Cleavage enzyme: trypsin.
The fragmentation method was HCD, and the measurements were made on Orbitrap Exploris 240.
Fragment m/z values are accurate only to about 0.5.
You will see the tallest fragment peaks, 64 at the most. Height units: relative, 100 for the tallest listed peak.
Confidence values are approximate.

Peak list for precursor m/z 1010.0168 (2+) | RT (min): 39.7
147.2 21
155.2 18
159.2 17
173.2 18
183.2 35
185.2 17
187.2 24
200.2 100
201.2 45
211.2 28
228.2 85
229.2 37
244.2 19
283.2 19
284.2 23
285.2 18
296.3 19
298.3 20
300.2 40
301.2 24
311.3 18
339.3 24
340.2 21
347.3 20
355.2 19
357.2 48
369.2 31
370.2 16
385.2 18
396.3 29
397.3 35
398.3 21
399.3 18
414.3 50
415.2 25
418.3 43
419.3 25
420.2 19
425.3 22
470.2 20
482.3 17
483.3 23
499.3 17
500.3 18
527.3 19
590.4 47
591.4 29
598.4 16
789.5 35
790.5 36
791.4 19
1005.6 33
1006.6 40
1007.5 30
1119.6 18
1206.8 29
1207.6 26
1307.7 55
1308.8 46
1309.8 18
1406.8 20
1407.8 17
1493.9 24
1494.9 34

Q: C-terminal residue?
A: K, that is, lysine.

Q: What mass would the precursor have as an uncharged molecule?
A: 2018.019 Da, from (m/z − 1.00728) × 2.

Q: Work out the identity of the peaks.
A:
| m/z | ion |
|---|---|
| 147.2 | y1 |
| 347.3 | y3 |
| 418.3 | y4 |
| 590.4 | y6 |
| 789.5 | y8 |
| 1005.6 | y10 |
| 228.2 | b2 |
| 357.2 | b3 |
| 414.3 | b4 |
| 527.3 | b5 |
| 211.2 | b2-NH3 |
| 339.3 | b3-H2O |
| 396.3 | b4-H2O |
| 397.3 | b4-NH3 |
| 200.2 | a2 |
| 499.3 | a5 |

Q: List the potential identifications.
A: NLEGLSVTSITDAQGDASLK (prob. 0.99)